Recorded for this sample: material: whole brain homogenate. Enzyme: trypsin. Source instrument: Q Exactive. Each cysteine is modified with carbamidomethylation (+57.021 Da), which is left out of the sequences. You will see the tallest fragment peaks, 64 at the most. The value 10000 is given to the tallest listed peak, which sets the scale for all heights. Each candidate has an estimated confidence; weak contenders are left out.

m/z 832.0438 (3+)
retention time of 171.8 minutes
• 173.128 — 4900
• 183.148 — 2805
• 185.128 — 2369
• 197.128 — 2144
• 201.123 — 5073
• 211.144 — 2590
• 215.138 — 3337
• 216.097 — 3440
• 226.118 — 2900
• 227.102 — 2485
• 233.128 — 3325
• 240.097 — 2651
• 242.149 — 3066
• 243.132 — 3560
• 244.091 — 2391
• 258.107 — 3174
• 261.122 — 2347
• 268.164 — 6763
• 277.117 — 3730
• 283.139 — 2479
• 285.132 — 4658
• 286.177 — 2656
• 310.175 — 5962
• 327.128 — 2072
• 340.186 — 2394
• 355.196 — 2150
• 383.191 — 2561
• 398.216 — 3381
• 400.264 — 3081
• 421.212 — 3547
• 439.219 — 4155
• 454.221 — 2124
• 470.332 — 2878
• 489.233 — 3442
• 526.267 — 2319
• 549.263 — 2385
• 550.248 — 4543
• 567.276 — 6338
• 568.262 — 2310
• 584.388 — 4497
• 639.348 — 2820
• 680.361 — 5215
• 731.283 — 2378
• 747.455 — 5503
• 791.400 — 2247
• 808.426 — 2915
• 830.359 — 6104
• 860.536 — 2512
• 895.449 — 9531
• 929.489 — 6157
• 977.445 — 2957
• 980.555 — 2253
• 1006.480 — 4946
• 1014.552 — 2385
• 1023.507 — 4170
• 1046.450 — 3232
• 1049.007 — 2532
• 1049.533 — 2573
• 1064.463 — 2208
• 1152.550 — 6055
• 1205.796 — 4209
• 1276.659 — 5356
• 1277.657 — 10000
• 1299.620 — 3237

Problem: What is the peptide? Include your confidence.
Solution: AAGGEGSSNVFSMFEQSQIQEYK
Confidence: 0.99

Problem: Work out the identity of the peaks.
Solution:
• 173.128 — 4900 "?"
• 183.148 — 2805 "?"
• 185.128 — 2369 "?"
• 197.128 — 2144 "?"
• 201.123 — 5073 "?"
• 211.144 — 2590 "?"
• 215.138 — 3337 "?"
• 216.097 — 3440 "?"
• 226.118 — 2900 "?"
• 227.102 — 2485 "?"
• 233.128 — 3325 "?"
• 240.097 — 2651 "?"
• 242.149 — 3066 "?"
• 243.132 — 3560 "?"
• 244.091 — 2391 "internal GGE"
• 258.107 — 3174 "?"
• 261.122 — 2347 "?"
• 268.164 — 6763 "?"
• 277.117 — 3730 "?"
• 283.139 — 2479 "?"
• 285.132 — 4658 "?"
• 286.177 — 2656 "?"
• 310.175 — 5962 "y2"
• 327.128 — 2072 "?"
• 340.186 — 2394 "?"
• 355.196 — 2150 "?"
• 383.191 — 2561 "?"
• 398.216 — 3381 "?"
• 400.264 — 3081 "?"
• 421.212 — 3547 "y3-H2O"
• 439.219 — 4155 "y3"
• 454.221 — 2124 "?"
• 470.332 — 2878 "?"
• 489.233 — 3442 "?"
• 526.267 — 2319 "?"
• 549.263 — 2385 "y4-H2O"
• 550.248 — 4543 "y4-NH3"
• 567.276 — 6338 "y4"
• 568.262 — 2310 "y9-NH3(2+)"
• 584.388 — 4497 "?"
• 639.348 — 2820 "?"
• 680.361 — 5215 "y5"
• 731.283 — 2378 "?"
• 747.455 — 5503 "?"
• 791.400 — 2247 "y6-NH3"
• 808.426 — 2915 "y6"
• 830.359 — 6104 "b10"
• 860.536 — 2512 "?"
• 895.449 — 9531 "y7"
• 929.489 — 6157 "?"
• 977.445 — 2957 "?"
• 980.555 — 2253 "?"
• 1006.480 — 4946 "y8-NH3"
• 1014.552 — 2385 "?"
• 1023.507 — 4170 "y8"
• 1046.450 — 3232 "b12-H2O"
• 1049.007 — 2532 "?"
• 1049.533 — 2573 "?"
• 1064.463 — 2208 "b12"
• 1152.550 — 6055 "y9"
• 1205.796 — 4209 "?"
• 1276.659 — 5356 "?"
• 1277.657 — 10000 "?"
• 1299.620 — 3237 "y10"

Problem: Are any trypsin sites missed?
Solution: None.

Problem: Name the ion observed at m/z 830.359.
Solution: m/z 830.359 represents b10, namely the first 10 residues (AAGGEGSSNV), charge 1+.

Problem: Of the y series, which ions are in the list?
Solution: y2, y3, y4, y5, y6, y7, y8, y9 and y10.